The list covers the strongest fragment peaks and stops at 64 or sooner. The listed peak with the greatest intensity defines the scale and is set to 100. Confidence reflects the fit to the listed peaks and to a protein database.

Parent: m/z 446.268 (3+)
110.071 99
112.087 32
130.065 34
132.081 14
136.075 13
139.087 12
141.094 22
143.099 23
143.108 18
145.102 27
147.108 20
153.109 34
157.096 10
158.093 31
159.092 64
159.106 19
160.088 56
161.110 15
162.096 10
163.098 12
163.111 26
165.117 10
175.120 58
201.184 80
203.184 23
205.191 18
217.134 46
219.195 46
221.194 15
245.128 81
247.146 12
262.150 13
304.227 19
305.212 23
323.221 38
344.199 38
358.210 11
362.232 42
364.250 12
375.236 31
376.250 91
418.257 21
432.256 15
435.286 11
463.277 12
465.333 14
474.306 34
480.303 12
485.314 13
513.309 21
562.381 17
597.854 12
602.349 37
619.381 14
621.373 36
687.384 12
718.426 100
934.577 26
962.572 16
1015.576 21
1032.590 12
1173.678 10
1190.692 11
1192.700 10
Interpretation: (itraq8)-GTRPFVISR, probability 99%
PTMs: an iTRAQ 8-plex tag on the N-terminus
Monoisotopic mass: 1335.7930 Da
Share of listed intensity explained: 37%
Cleavages seen: 8 of 8
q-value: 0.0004
From protein: Lysosomal alpha-glucosidase (Gaa, P70699)
Stretches of unproven order: none
Identified fragments:
718.43,y6
245.13,y2-NH3
175.12,y1
362.23,b1
344.20,int(PFV)
602.35,b3-NH3
621.37,y5
474.31,y4
112.09,R-NH3 immonium
158.09,y1-NH3
375.24,y3
934.58,a6
305.21,tag ion
962.57,b6
432.26,b5^2+
619.38,b3
262.15,y2
463.28,b2
358.21,y3-NH3
435.29,a2

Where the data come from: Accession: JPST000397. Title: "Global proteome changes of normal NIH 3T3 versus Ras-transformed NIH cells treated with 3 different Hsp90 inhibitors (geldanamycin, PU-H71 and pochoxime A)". The biological source of the sample is Mus musculus. Sample conditions: material: cultured fibroblast cells; time: 24 h treatment; medium: DMEM with 10% fetal bovine serum; mixed in run: normal NIH-3T3 and Ras-transformed NIH-3T3 cells treated with vehicle (DMSO), geldanamycin, PU-H71 or pochoxime A. The digest was prepared with trypsin. Measured on TripleTOF 5600.